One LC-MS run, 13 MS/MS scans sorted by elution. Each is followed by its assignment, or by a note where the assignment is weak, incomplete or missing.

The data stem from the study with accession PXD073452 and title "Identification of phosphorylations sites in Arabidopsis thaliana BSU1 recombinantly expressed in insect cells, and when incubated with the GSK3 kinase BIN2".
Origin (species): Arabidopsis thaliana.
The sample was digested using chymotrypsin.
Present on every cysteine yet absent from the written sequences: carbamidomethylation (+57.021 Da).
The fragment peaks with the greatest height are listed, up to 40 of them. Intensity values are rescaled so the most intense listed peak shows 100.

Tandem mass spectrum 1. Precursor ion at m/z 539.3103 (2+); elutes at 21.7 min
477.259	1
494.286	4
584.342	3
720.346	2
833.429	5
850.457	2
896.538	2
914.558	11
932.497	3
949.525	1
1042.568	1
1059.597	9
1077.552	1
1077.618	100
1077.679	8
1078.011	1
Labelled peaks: 494.29 (y3) | 850.46 (y6) | 949.53 (y7) | 584.34 (b5) | 896.54 (b7) | 477.26 (y3-NH3) | 720.35 (y5-NH3) | 833.43 (y6-NH3) | 932.50 (y7-NH3) | 1077.62 (parent)
Interpretation: KVLQDRRY (prob. 0.90)
Modified residues: none; Calculated mass: 1076.6091 Da; Matched intensity: 79%; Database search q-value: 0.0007; Observed mass: 1076.606 Da; Specificity: one end was not made by the enzyme

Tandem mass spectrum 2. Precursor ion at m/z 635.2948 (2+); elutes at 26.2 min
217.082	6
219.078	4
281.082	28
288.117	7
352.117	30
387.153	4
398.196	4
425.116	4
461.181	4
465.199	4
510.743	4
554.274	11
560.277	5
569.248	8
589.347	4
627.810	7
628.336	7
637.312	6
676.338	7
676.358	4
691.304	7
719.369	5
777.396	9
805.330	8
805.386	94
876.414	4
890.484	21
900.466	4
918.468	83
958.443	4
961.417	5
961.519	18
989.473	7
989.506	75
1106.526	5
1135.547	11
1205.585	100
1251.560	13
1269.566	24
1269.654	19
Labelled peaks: 281.08 (y2) | 352.12 (y3) | 465.20 (y4) | 676.34 (b6) | 805.39 (b7) | 918.47 (b8) | 989.51 (b9) | 217.08 (y2-CH4SO) | 288.12 (y3-CH4SO) | 900.47 (b8-H2O) | 777.40 (a7) | 219.08 (internal-AM[Oxidation])
Interpretation: IMRSTSEIAM[Oxidation]D (prob. 0.90)
Modified residues: oxidation on M10; Calculated mass: 1268.5741 Da; Matched intensity: 52%; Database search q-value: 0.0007; Observed mass: 1268.575 Da; Specificity: one end was not made by the enzyme

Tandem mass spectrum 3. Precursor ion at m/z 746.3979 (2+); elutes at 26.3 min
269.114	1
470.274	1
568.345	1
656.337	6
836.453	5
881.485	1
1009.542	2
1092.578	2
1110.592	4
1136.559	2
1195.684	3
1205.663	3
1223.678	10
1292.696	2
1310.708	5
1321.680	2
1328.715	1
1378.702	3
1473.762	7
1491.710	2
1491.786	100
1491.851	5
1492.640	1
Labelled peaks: 269.11 (y2) | 836.45 (y7) | 1136.56 (y10) | 1321.68 (y12) | 1378.70 (y13) | 470.27 (b5) | 656.34 (b7) | 881.49 (b9) | 1009.54 (b10) | 1110.59 (b11) | 1223.68 (b12) | 1310.71 (b13) | 1092.58 (b11-H2O) | 1205.66 (b12-H2O) | 1292.70 (b13-H2O) | 1195.68 (a12) | 1491.79 (parent) | 568.35 (internal-PKQTI)
Interpretation: IGGKNGEPKQTISY (prob. 0.99)
Modified residues: none; Calculated mass: 1490.7729 Da; Matched intensity: 90%; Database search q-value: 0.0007; Observed mass: 1490.781 Da; Specificity: one end was not made by the enzyme

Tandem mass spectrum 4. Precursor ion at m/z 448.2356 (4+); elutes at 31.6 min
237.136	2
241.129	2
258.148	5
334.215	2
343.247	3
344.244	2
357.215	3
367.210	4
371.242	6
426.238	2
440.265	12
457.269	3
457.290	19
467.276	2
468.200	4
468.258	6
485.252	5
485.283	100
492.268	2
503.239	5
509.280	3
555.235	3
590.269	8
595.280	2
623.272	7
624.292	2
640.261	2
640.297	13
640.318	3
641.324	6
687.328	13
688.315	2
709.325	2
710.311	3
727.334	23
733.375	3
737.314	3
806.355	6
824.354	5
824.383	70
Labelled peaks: 640.30 (y5) | 727.33 (y6) | 824.38 (y7) | 371.24 (b3) | 485.28 (b4) | 492.27 (b14+++) | 623.27 (y5-NH3) | 709.33 (y6-H2O) | 710.31 (y6-NH3) | 241.13 (b2-NH3) | 467.28 (b4-H2O) | 468.26 (b4-NH3) | 343.25 (a3) | 457.29 (a4) | 509.28 (internal-PSPRA)
Interpretation: TRLNPIGDVPSPRACH (prob. 0.90)
Modified residues: only the fixed ones; Calculated mass: 1788.9053 Da; Matched intensity: 71%; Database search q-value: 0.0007; Observed mass: 1788.913 Da; Specificity: one end was not made by the enzyme

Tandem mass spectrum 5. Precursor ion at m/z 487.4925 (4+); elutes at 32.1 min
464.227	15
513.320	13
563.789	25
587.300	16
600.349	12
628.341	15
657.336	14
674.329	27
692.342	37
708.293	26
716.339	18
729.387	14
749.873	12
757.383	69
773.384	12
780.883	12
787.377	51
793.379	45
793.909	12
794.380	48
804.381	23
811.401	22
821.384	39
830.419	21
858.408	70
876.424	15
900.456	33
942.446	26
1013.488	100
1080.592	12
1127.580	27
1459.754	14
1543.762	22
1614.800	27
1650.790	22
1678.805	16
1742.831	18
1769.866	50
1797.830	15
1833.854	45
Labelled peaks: 811.40 (y7) | 942.45 (y8) | 1013.49 (y9) | 563.79 (y10++) | 1833.85 (y16) | 692.34 (b6) | 821.38 (b7) | 794.38 (y7-NH3) | 1769.87 (y16-CH4SO) | 587.30 (b5-H2O) | 628.34 (b6-CH4SO) | 674.33 (b6-H2O) | 757.38 (b7-CH4SO)
Interpretation: IM[Oxidation]RSTSEIAMDRLAEAH (prob. 0.90)
Modified residues: oxidation on M2; Calculated mass: 1945.9350 Da; Matched intensity: 47%; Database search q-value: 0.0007; Observed mass: 1945.941 Da; Specificity: one end was not made by the enzyme

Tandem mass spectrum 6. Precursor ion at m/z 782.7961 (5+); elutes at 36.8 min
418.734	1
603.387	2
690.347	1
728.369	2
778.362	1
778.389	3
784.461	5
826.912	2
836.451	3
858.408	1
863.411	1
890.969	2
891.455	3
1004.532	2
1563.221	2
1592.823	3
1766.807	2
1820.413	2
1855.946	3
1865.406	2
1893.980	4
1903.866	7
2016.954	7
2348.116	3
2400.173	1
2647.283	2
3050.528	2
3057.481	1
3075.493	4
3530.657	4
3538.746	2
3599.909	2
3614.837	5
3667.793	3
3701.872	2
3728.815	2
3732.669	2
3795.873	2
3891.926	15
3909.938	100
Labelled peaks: 836.45 (y7) | 418.73 (y7++) | 1592.82 (y15) | 890.97 (y17++) | 1893.98 (y18) | 858.41 (b8) | 1766.81 (b17) | 1903.87 (b18) | 2016.95 (b19) | 3728.82 (b36) | 3057.48 (b30-NH3) | 1855.95 (b36-H2O++) | 3909.94 (parent)
Interpretation: DKEM[Oxidation]PAAVVDGHDQVTGHIISTTIGGKNGEPKQTISY (prob. 0.60)
Observed mass: 3908.944 Da

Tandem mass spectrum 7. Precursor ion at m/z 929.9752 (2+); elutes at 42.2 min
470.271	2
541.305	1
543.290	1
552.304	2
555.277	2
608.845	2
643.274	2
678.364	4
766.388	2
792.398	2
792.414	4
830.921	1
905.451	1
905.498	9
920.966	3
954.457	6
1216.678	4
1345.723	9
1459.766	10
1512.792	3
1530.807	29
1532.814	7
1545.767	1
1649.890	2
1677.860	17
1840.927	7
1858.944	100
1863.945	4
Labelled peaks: 643.27 (y5) | 954.46 (y8) | 470.27 (b4) | 541.31 (b5) | 678.36 (b6) | 792.41 (b7) | 905.50 (b8) | 552.30 (b10++) | 1216.68 (b11) | 608.85 (b11++) | 1345.72 (b12) | 1459.77 (b13) | 1530.81 (b14) | 1677.86 (b15) | 543.29 (b10-H2O++) | 1512.79 (b14-H2O) | 830.92 (b15-NH3++) | 920.97 (parent-H2O++) | 1858.94 (parent) | 555.28 (internal-PTIEN)
Interpretation: RLAEAHNLPTIENAFY (prob. 0.99)
Modified residues: none; Calculated mass: 1857.9373 Da; Matched intensity: 88%; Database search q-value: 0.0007; Observed mass: 1857.936 Da; Specificity: one end was not made by the enzyme

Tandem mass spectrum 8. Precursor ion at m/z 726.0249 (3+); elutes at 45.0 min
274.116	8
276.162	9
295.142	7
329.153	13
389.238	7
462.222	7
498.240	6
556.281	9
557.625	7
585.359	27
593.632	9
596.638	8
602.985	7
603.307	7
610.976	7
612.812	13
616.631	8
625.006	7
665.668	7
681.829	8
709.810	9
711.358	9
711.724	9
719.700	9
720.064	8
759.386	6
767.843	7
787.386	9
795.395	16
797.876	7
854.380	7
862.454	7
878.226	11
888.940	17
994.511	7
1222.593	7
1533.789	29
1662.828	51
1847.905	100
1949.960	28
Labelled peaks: 329.15 (y2) | 795.40 (y14++) | 787.39 (b7) | 498.24 (b9++) | 1222.59 (b11) | 1533.79 (b14) | 1662.83 (b15) | 888.94 (b16++) | 1847.91 (b17) | 759.39 (a7)
Interpretation: AMDRLAEAHNLPTIENAFY (prob. 0.90)
Modified residues: none; Calculated mass: 2175.0419 Da; Matched intensity: 48%; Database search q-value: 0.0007; Observed mass: 2175.053 Da; Specificity: one end was not made by the enzyme

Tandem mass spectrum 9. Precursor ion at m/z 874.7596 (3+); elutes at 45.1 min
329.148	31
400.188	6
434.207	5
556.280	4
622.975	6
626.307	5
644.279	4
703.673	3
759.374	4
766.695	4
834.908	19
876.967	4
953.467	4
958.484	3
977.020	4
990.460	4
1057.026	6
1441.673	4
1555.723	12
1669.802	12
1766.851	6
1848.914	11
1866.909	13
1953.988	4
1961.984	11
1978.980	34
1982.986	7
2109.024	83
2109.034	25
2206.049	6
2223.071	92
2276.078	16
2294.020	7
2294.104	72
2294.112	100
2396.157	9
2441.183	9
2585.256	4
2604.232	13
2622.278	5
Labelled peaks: 329.15 (y2) | 400.19 (y3) | 1441.67 (b13) | 1555.72 (b14) | 834.91 (b15++) | 1866.91 (b17) | 2109.02 (b19) | 2223.07 (b20) | 2294.10 (b21) | 2441.18 (b22) | 1848.91 (b17-H2O) | 1961.98 (b18-H2O) | 2206.05 (b20-NH3) | 2276.08 (b21-H2O)
Interpretation: TSEIAM[Oxidation]DRLAEAHNLPTIENAFY (prob. 0.90)
Modified residues: oxidation on M6; Calculated mass: 2621.2432 Da; Matched intensity: 57%; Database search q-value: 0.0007; Observed mass: 2621.257 Da; Specificity: one end was not made by the enzyme

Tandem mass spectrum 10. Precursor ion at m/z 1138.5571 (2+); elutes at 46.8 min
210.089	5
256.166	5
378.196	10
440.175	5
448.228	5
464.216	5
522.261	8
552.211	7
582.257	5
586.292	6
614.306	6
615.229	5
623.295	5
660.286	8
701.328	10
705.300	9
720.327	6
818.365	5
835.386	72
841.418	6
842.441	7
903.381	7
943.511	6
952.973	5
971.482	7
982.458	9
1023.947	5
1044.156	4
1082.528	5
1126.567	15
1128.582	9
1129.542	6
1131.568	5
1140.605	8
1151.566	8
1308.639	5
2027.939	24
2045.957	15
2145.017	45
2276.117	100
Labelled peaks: 522.26 (y5) | 623.30 (y6) | 835.39 (y8) | 982.46 (y9) | 952.97 (y17++) | 614.31 (b5) | 841.42 (b7) | 1126.57 (b9) | 2045.96 (b18) | 2145.02 (b19) | 720.33 (y7-H2O) | 2027.94 (b18-H2O) | 1129.54 (parent-H2O++) | 2276.12 (parent)
Interpretation: IEEIENIERPAFPDTGSM[Oxidation]VL (prob. 0.99)
Modified residues: oxidation on M18; Calculated mass: 2275.1042 Da; Matched intensity: 66%; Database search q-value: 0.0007; Observed mass: 2275.100 Da; Specificity: one end was not made by the enzyme

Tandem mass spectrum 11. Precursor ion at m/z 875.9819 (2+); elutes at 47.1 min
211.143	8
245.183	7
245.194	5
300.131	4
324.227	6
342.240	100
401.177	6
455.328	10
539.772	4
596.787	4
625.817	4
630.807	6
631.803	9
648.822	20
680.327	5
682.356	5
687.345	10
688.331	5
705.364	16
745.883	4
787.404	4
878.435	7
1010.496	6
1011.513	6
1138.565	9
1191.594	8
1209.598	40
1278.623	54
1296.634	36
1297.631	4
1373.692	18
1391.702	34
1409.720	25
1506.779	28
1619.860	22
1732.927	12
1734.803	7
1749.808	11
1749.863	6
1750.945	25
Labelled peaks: 245.18 (y2) | 342.24 (y3) | 455.33 (y4) | 300.13 (b3) | 401.18 (b4) | 1010.50 (b9) | 1138.57 (b10) | 1209.60 (b11) | 1296.63 (b12) | 648.82 (b12++) | 1409.72 (b13) | 705.36 (b13++) | 1506.78 (b14) | 1619.86 (b15) | 324.23 (y3-H2O) | 1191.59 (b11-H2O) | 596.79 (b11-NH3++) | 1278.62 (b12-H2O) | 1391.70 (b13-H2O) | 1750.95 (parent) | 211.14 (internal-LP) | 1297.63 (b12 13C)
Interpretation: NANTPDRLQQASLPLL (prob. 0.99)
Modified residues: none; Calculated mass: 1749.9373 Da; Matched intensity: 79%; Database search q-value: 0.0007; Observed mass: 1749.949 Da; Specificity: one end was not made by the enzyme

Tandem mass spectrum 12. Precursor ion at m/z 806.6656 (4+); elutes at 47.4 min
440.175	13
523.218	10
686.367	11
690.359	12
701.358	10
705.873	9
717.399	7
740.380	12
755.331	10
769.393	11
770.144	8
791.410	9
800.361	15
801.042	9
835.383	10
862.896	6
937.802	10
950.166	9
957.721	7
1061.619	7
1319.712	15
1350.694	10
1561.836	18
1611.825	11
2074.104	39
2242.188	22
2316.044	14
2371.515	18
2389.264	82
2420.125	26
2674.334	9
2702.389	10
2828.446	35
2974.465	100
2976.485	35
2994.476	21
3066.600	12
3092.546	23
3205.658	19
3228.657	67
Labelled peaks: 835.38 (y8) | 1061.62 (b11) | 1319.71 (b13) | 1561.84 (b15) | 2074.10 (b19) | 2242.19 (b21) | 2389.26 (b22) | 2702.39 (b25) | 3092.55 (b29) | 2828.45 (b27-H2O)
Interpretation: VHGGIGRAVTIEEIENIERPAFPDTGSM[Oxidation]VL (prob. 0.90)
Modified residues: oxidation on M28; Calculated mass: 3222.6343 Da; Matched intensity: 33%; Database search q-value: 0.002; Observed mass: 3222.633 Da; Specificity: one end was not made by the enzyme

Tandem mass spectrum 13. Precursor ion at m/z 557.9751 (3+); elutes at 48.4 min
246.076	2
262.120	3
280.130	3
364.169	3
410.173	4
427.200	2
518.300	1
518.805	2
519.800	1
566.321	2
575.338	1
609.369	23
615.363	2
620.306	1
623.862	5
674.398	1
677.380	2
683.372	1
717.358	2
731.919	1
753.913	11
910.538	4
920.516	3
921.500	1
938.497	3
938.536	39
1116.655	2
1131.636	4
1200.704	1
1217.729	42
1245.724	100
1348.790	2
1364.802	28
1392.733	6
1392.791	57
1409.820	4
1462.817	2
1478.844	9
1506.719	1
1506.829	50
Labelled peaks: 280.13 (y2) | 427.20 (y3) | 938.54 (b8) | 518.30 (b9++) | 1245.72 (b11) | 1392.79 (b12) | 1506.83 (b13) | 753.91 (b13++) | 262.12 (y2-H2O) | 410.17 (y3-NH3) | 620.31 (y5-NH3) | 717.36 (y6-NH3) | 677.38 (b6-NH3) | 920.52 (b8-H2O) | 921.50 (b8-NH3) | 910.54 (a8) | 1217.73 (a11) | 1364.80 (a12) | 1478.84 (a13) | 518.81 (b9++ 13C)
Interpretation: RLPNGRPFPPLFNF (prob. 0.90)
Modified residues: none; Calculated mass: 1670.9045 Da; Matched intensity: 84%; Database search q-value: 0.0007; Observed mass: 1670.903 Da; Specificity: one end was not made by the enzyme